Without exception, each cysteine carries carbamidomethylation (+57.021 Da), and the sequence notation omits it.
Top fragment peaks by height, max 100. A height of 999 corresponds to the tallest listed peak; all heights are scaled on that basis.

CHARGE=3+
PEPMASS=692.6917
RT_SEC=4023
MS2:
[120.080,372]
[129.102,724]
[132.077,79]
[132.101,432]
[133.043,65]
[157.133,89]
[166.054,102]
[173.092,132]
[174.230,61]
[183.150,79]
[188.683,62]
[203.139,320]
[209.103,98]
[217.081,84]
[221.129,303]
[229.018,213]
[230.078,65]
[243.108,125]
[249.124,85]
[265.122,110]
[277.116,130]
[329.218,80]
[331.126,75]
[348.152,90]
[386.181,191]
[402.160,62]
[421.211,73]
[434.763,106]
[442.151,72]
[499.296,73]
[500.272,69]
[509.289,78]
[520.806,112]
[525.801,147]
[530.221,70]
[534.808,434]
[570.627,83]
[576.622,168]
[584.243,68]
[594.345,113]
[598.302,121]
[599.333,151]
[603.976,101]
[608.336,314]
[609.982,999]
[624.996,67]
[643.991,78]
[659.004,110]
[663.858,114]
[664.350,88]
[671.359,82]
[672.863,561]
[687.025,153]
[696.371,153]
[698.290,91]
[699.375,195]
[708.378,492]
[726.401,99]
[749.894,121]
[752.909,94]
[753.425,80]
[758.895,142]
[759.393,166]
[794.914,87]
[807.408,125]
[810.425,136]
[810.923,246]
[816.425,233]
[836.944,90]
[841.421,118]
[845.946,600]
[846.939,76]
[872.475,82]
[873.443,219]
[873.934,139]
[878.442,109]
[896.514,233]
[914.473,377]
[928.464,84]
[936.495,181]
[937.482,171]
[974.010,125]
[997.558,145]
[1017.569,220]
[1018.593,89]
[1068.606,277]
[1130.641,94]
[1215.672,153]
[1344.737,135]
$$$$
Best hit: KTVKGPDGLTAFEATDNQAI, probability 0.99
Molecular formula: C90H146N24O32 | Theoretical neutral mass: 2075.0535 Da | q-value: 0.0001 | Taxon: Homo sapiens
Peaks accounted for: 132.101 -> y1 +I | 203.139 -> y2 +A | 329.218 -> b3 +KTV | 726.401 -> b7 | 896.514 -> b9 +GL | 997.558 -> b10 +T | 499.296 -> b10++ | 1068.606 -> b11 +A | 534.808 -> b11++ | 1215.672 -> b12 +F | 608.336 -> b12++ | 1344.737 -> b13 +E | 672.863 -> b13++ | 708.378 -> b14++ +A | 758.895 -> b15++ +T | 816.425 -> b16++ +D | 873.443 -> b17++ +N | 937.482 -> b18++ +Q | 525.801 -> b11-H2O++ | 599.333 -> b12-H2O++ | 663.858 -> b13-H2O++ | 664.350 -> b13-NH3++ | 699.375 -> b14-H2O++ | 749.894 -> b15-H2O++ | 807.408 -> b16-H2O++ | 928.464 -> b18-H2O++ | 687.025 -> precursor-NH3+++ | 173.092 -> internal TA | 217.081 -> internal TD | 230.078 -> internal DN | 243.108 -> internal NQ | 331.126 -> internal TDN | 348.152 -> internal AFE | 402.160 -> internal ATDN | 120.080 -> Imm-F | 759.393 -> b15++ isotope

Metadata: Sampled organism(s): Homo sapiens. Sample conditions: material: frontal cortex; clinical group: Alzheimer's disease. Proteins were cut into peptides with Lys-N. These are HCD spectra acquired on Orbitrap Eclipse.